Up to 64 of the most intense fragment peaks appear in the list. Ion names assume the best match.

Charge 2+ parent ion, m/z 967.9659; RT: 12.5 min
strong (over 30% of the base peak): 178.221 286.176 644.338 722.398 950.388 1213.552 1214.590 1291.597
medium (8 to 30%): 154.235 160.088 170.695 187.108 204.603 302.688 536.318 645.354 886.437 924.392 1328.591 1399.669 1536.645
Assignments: 644.34: y7 | 886.44: y10 | 1213.55: y13 | 1328.59: y14 | 1536.65: y16 | 187.11: b2 | 286.18: b3 | 536.32: b5 | 1291.60: b13
Putative peptide: SVVIHADPDDGGQPTGNAGK
Reliability: high, 90%
Other possibilities: none close
Chemical formula: C80H127N25O31
Monoisotopic mass: 1933.9130 Da
Intensity explained: 48%
Backbone bonds with an ion: 8 of 19
Neutral mass: 1933.917 Da
Stretches of unproven order: S1-V2, P8-D10, G11-Q13, P14-K20

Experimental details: The sample was taken from Pyropia haitanensis. Conditions of this sample: material: thalli; treatment: desiccation to 5% relative water content. enzyme=trypsin. Precursors were fragmented using HCD; instrument: Orbitrap Fusion Lumos.